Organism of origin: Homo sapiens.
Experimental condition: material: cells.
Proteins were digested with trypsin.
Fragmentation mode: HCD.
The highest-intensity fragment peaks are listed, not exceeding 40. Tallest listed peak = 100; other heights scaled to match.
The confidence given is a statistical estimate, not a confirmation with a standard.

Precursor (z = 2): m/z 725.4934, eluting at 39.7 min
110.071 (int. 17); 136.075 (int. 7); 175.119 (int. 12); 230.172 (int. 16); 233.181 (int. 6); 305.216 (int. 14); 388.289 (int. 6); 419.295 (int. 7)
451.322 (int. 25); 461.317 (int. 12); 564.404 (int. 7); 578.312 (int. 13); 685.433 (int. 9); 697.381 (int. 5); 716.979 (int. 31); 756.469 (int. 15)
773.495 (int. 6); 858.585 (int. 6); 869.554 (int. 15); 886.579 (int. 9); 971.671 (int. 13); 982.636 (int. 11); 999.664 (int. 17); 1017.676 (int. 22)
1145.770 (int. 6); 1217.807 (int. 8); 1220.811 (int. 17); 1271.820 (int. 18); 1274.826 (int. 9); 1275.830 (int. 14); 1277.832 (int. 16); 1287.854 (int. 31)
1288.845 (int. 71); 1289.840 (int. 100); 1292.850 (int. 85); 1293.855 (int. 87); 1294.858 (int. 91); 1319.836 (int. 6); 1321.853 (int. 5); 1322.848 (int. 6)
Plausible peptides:
1) [+304.2071]-RIQALLK[+304.2071]: about even
2) [+304.2071]-RLQALLK[+304.2071]: about even
3) [+304.2071]-RLQAIIK[+304.2071]: less likely
Leucine and isoleucine cannot be told apart here.
Observed mass: 1448.972 Da
Annotated peaks (top candidate):
110.071 (int. 17) = unassigned; 136.075 (int. 7) = unassigned; 175.119 (int. 12) = unassigned; 230.172 (int. 16) = unassigned; 233.181 (int. 6) = unassigned; 305.216 (int. 14) = intact tag; 388.289 (int. 6) = unassigned; 419.295 (int. 7) = unassigned
451.322 (int. 25) = y1; 461.317 (int. 12) = b1; 564.404 (int. 7) = y2; 578.312 (int. 13) = unassigned; 685.433 (int. 9) = b3-NH3; 697.381 (int. 5) = unassigned; 716.979 (int. 31) = precursor-NH3++; 756.469 (int. 15) = b4-NH3
773.495 (int. 6) = b4; 858.585 (int. 6) = a5; 869.554 (int. 15) = b5-NH3; 886.579 (int. 9) = b5; 971.671 (int. 13) = a6; 982.636 (int. 11) = b6-NH3; 999.664 (int. 17) = b6; 1017.676 (int. 22) = unassigned
1145.770 (int. 6) = unassigned; 1217.807 (int. 8) = unassigned; 1220.811 (int. 17) = unassigned; 1271.820 (int. 18) = unassigned; 1274.826 (int. 9) = unassigned; 1275.830 (int. 14) = unassigned; 1277.832 (int. 16) = unassigned; 1287.854 (int. 31) = unassigned
1288.845 (int. 71) = unassigned; 1289.840 (int. 100) = unassigned; 1292.850 (int. 85) = unassigned; 1293.855 (int. 87) = unassigned; 1294.858 (int. 91) = unassigned; 1319.836 (int. 6) = unassigned; 1321.853 (int. 5) = unassigned; 1322.848 (int. 6) = unassigned